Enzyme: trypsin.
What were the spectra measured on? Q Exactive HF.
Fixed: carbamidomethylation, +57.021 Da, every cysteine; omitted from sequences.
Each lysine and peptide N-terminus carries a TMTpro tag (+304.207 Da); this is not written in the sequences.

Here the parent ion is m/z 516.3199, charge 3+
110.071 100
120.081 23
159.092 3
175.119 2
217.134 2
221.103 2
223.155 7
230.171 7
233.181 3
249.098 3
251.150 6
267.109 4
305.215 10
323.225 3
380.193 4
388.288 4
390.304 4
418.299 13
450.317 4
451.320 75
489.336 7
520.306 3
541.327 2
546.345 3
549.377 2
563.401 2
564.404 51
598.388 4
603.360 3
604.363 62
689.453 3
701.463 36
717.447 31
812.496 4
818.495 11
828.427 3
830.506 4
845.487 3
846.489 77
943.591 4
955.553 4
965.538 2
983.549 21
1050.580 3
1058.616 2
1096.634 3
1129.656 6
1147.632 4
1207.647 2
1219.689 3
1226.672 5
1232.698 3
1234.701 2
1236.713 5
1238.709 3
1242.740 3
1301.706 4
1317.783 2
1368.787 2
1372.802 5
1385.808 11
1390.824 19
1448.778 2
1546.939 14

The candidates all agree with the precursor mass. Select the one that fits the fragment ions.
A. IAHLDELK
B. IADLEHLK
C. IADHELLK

IADLEHLK, option B. b and y ions matched: 8 for A, 14 for B and 10 for C.

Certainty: 0.99
Peak assignments: imm. H = 110.071, HL-CO internal = 223.155, EH-H2O internal = 249.098, HL internal = 251.150, EH internal = 267.109, tag ion = 305.215, LEH internal = 380.193, a1 = 390.304, b1 = 418.299, y1 = 451.320, b2 = 489.336, y2 = 564.404, b3 = 604.363, a4 = 689.453, y3 = 701.463, b4 = 717.447, y4-H2O = 812.496, a5 = 818.495, y4 = 830.506, b5 = 846.489, y5 = 943.591, a6 = 955.553, b6-H2O = 965.538, b6 = 983.549, y6 = 1058.616, b7 = 1096.634, y7 = 1129.656, p = 1546.939